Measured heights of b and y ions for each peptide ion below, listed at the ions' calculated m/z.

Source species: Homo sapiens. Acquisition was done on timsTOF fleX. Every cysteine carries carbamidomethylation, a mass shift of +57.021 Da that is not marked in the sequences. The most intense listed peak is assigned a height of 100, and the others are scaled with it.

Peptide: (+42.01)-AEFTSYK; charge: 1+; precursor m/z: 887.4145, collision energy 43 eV
[243.098, 100] [b2]
[310.176, 57] [y2]
[390.166, 40] [b3]
[397.208, 38] [y3]
[491.214, 47] [b4]
[498.256, 43] [y4]
[578.246, 7] [b5]
[645.324, 70] [y5]
[774.367, 35] [y6]

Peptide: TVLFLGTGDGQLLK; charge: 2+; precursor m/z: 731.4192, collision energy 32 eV
[314.207, 53] [b3]
[461.276, 57] [b4]
[574.360, 39] [b5]
[631.381, 91] [b6]
[730.409, 70] [y7]
[732.429, 56] [b7]
[888.479, 100] [y9]
[1001.563, 46] [y10]
[1089.557, 19] [b11]
[1148.631, 23] [y11]
[1261.715, 39] [y12]
[1315.726, 73] [b13]

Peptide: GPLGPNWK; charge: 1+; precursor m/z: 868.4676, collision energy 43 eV
[447.235, 36] [y3]
[536.283, 65] [b6]
[544.288, 33] [y4]
[601.309, 100] [y5]
[714.393, 41] [y6]
[722.362, 32] [b7]

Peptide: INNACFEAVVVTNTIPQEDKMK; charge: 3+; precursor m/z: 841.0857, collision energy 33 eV
[406.248, 90] [y3]
[413.214, 65] [b4]
[438.218, 100] [y7^2]
[702.364, 75] [y12^2]
[751.898, 10] [y13^2]
[875.429, 69] [y7]
[988.513, 68] [y8]
[1055.021, 45] [y18^2]
[1090.540, 70] [y19^2]
[1147.561, 66] [y20^2]
[1204.583, 22] [y21^2]

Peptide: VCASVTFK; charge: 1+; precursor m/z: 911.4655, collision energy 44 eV
[418.175, 87] [b4]
[494.297, 76] [y4]
[517.244, 87] [b5]
[581.329, 79] [y5]
[618.292, 100] [b6]
[652.366, 42] [y6]
[765.360, 12] [b7]

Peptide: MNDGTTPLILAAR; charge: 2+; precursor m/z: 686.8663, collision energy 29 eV
[246.091, 36] [b2]
[317.193, 81] [y3]
[361.118, 59] [b3]
[418.139, 42] [b4]
[430.277, 58] [y4]
[519.187, 31] [b5]
[543.361, 100] [y5]
[620.234, 71] [b6]
[656.445, 29] [y6]
[753.498, 87] [y7]
[830.371, 20] [b8]
[854.546, 36] [y8]
[943.455, 38] [b9]
[955.594, 36] [y9]
[1012.615, 53] [y10]
[1056.539, 35] [b10]
[1127.642, 70] [y11]
[1241.685, 53] [y12]